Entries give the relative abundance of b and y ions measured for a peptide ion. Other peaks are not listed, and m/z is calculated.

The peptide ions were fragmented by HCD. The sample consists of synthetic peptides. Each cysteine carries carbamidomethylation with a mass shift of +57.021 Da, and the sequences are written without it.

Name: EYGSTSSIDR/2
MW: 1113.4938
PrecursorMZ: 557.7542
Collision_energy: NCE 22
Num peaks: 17
175.119 90 y1
290.146 310 y2
293.113 310 b2
339.674 40 y6^2
350.135 40 b3
383.190 50 y7^2
403.230 170 y3
411.701 130 y8^2
437.167 50 b4
490.262 539 y4
493.233 110 y9^2
538.214 20 b5
577.294 999 y5
625.246 10 b6
678.342 769 y6
765.374 170 y7
822.395 839 y8

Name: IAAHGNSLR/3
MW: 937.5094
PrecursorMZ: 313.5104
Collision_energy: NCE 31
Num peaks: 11
175.119 230 y1
185.128 20 b2
288.203 40 y2
342.183 969 y6^2
375.235 60 y3
377.701 110 y7^2
413.220 90 y8^2
489.278 110 y4
546.299 999 y5
683.358 150 y6
754.395 20 y7

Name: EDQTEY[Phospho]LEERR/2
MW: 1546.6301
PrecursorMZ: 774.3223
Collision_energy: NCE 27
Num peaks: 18
175.119 340 y1
245.077 60 b2
331.220 430 y2
373.135 100 b3
460.263 280 y3
473.213 120 y6^2
474.183 80 b4
588.258 310 y8^2
589.305 180 y4
652.288 999 y9^2
702.389 210 y5
709.801 609 y10^2
846.255 100 b6
945.419 300 y6
1074.462 210 y7
1088.382 60 b8
1175.509 310 y8
1373.526 80 b10

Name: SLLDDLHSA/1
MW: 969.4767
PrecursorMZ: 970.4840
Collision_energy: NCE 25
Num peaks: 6
314.146 669 y3
427.230 250 y4
542.257 120 y5
544.261 130 b5
794.404 999 b7
881.436 719 b8

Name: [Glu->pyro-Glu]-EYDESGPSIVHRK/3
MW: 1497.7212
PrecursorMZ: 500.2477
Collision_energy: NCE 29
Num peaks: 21
147.113 10 y1
220.640 10 y3^2
270.174 30 y4^2
275.103 220 b2
303.214 50 y2
326.716 20 y5^2
370.232 30 y6^2
390.130 190 b3
418.759 240 y7^2
440.273 110 y3
447.269 579 y8^2
490.785 999 y9^2
519.172 30 b4
539.341 160 y4
555.307 280 y10^2
606.204 20 b5
612.820 390 y11^2
652.425 40 y5
739.457 50 y6
836.510 20 y7
893.532 10 y8

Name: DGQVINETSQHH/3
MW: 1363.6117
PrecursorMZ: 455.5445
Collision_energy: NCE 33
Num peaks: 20
156.077 999 y1
173.056 400 b2
254.617 60 y4^2
293.136 280 y2
301.114 519 b3
305.141 70 y5^2
369.662 30 y6^2
400.183 190 b4
421.194 100 y3
426.683 310 y7^2
483.225 240 y8^2
508.226 500 y4
513.267 30 b5
532.760 70 y9^2
609.274 460 y5
627.310 10 b6
738.317 210 y6
756.352 20 b7
852.359 430 y7
965.444 70 y8

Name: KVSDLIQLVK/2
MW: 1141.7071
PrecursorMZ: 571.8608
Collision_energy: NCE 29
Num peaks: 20
147.113 190 y1
228.171 130 b2
246.181 110 y2
315.203 10 b3
328.703 20 b6^2
359.265 60 y3
392.732 60 b7^2
430.230 80 b4
449.274 50 b8^2
487.324 80 y4
543.314 50 b5
600.408 80 y5
656.398 70 b6
713.492 120 y6
784.456 130 b7
828.519 70 y7
897.540 180 b8
915.551 999 y8
996.609 140 b9
1014.619 450 y9

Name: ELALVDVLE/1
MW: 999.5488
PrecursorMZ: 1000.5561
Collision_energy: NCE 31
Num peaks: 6
243.134 230 b2
314.171 999 b3
427.255 669 b4
526.324 190 b5
641.350 460 b6
740.419 310 b7

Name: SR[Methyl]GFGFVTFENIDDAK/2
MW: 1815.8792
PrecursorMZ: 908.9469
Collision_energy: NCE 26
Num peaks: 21
147.113 360 y1
218.150 999 y2
333.177 470 y3
448.204 320 y4
561.288 110 y5
628.807 150 b11^2
675.331 160 y6
685.349 80 b12^2
765.404 500 b7
800.376 150 b14^2
835.894 110 b15^2
866.452 110 b8
1013.520 140 b9
1052.490 280 y9
1142.563 470 b10
1256.606 160 b11
1298.626 100 y11
1369.690 140 b12
1484.717 420 b13
1599.744 969 b14
1670.781 400 b15

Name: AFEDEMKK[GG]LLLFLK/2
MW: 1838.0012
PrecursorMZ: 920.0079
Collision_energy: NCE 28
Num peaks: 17
147.113 360 y1
219.113 250 b2
260.197 999 y2
407.265 779 y3
592.225 340 b5
633.433 360 y5
688.920 509 y10^2
746.434 430 y11^2
790.413 450 b12^2
810.955 350 y12^2
846.955 599 b13^2
884.489 370 y13^2
988.655 599 y7
1093.498 360 b8
1319.666 849 b10
1432.750 669 b11
1579.819 569 b12

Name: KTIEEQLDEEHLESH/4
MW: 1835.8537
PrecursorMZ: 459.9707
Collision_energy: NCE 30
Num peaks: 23
156.077 440 y1
230.150 50 b2
236.642 10 b4^2
243.109 190 y2
301.163 20 b5^2
311.651 100 y5^2
343.234 190 b3
365.193 30 b6^2
370.168 30 y9^3
372.151 90 y3
376.172 100 y6^2
440.693 180 y7^2
472.277 230 b4
485.235 140 y4
498.207 999 y8^2
554.749 639 y9^2
601.319 160 b5
618.778 30 y10^2
622.294 150 y5
729.378 140 b6
751.337 60 y6
880.380 30 y7
995.406 40 y8

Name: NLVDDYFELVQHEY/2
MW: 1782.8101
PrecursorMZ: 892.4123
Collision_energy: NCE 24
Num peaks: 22
182.081 80 y1
228.134 999 b2
327.203 879 b3
442.230 120 b4
448.183 410 y3
557.257 130 b5
576.241 330 y4
675.310 450 y5
720.320 130 b6
778.849 110 y12^2
788.394 300 y6
835.391 40 y13^2
867.388 120 b7
917.436 310 y7
996.431 80 b8
1064.505 430 y8
1109.515 160 b9
1208.583 60 b10
1227.568 170 y9
1342.595 120 y10
1457.622 569 y11
1556.690 270 y12

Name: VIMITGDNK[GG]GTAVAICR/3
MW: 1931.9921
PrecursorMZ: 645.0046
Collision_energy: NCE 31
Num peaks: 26
175.119 140 y1
213.160 999 b2
335.150 330 y2
344.200 440 b3
448.234 310 y3
457.284 50 b4
519.271 889 y4
545.295 70 y9^2
558.332 30 b5
602.317 100 y10^2
618.339 529 y5
659.830 60 y11^2
688.341 200 y12^2
689.376 450 y6
738.865 739 y13^2
790.424 260 y7
795.407 380 y14^2
844.423 30 b8
847.445 979 y8
860.927 649 y15^2
917.469 70 y16^2
1089.583 120 y9
1203.626 70 y10
1318.653 30 y11
1375.675 80 y12
1476.722 60 y13

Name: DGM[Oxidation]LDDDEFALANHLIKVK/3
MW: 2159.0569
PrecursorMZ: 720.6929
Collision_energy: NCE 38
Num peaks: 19
147.113 450 y1
173.056 180 b2
246.181 350 y2
320.091 999 b3
369.255 30 y6^2
374.276 350 y3
487.360 260 y4
518.337 40 y9^2
553.856 90 y10^2
600.444 230 y5
627.390 40 y11^2
691.911 40 y12^2
737.503 190 y6
851.546 210 y7
864.452 40 y15^2
922.583 440 y8
1035.667 290 y9
1106.704 270 y10
1253.773 100 y11